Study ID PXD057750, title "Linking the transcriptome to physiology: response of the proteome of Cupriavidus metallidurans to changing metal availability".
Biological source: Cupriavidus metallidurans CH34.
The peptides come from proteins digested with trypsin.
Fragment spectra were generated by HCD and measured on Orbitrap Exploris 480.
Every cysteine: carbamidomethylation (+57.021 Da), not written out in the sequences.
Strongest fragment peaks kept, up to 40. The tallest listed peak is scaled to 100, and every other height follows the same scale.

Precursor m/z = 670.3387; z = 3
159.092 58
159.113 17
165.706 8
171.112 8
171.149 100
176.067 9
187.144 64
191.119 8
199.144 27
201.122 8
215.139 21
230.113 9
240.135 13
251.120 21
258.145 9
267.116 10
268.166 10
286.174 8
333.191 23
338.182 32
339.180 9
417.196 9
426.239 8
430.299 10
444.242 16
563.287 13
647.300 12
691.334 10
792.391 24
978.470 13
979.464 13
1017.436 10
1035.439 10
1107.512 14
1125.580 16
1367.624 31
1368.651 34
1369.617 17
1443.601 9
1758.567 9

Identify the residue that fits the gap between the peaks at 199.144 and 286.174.
Peak-to-peak difference 87.030; matches serine (S), residue mass 87.032.

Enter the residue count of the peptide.
It has 16 residues.

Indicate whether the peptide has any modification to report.
No modifications to list.

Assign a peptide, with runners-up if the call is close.
VVSVKEPYEWTQTEWK
Confidence: firm

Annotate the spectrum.
immonium W at 159.092 | a2 at 171.149 | b2 at 199.144 | internal TQ at 230.113 | internal KE-H2O at 240.135 | internal KE at 258.145 | b3-H2O at 268.166 | b3 at 286.174 | y2 at 333.191 | internal SVKE at 444.242 | y4 at 563.287 | y5 at 691.334 | y6 at 792.391 | y7 at 978.470 | y8 at 1107.512 | y10 at 1367.624

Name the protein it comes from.
Carbamoyl phosphate synthase small chain (carA, Q1LLA2), residues 163 to 178.

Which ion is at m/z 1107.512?
mz=1107.512; ion=y8; description=the last 8 residues (EWTQTEWK), charge 1+

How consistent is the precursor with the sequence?
Error 0.0 ppm vs. calculated m/z 670.3387.